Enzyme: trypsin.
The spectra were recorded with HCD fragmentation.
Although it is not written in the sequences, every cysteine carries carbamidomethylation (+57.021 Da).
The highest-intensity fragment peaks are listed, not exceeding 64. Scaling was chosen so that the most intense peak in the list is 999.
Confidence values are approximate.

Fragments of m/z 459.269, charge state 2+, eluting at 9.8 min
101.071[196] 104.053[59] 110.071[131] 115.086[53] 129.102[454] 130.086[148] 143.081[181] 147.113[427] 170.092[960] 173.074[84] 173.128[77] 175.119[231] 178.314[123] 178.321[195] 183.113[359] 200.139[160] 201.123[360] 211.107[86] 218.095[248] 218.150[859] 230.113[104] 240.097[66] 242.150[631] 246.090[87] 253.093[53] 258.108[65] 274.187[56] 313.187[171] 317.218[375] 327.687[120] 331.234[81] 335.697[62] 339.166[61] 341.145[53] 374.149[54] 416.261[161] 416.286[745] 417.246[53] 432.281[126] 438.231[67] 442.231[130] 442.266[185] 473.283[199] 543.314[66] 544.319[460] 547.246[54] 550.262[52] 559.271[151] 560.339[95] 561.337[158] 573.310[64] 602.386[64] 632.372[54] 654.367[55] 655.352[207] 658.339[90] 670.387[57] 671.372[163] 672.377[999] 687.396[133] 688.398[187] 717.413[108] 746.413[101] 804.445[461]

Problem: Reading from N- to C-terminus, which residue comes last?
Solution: Lysine (K).

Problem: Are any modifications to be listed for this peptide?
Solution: No, none.

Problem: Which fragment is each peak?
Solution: 147.113 [y(1) +K]; 602.386 [y(5)]; 717.413 [y(6) +D]; 804.445 [y(7) +S]; 201.123 [b(2) +IS]; 559.271 [b(5) +DDK]; 129.102 [y(1)-18]; 130.086 [y(1)-17]; 183.113 [b(2)-18]; 173.128 [a(2)]

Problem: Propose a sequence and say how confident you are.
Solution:
1. ISDDKIVK [0.90]
2. LSGDLTAIK [0.10]
More than one sequence is compatible with the scan.

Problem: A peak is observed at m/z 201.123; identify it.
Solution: The ion at m/z 201.123 is b(2), corresponding to the first 2 residues (IS), charge 1+.

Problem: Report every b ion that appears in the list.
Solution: b2 and b5.

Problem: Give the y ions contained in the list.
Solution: y1, y5, y6 and y7.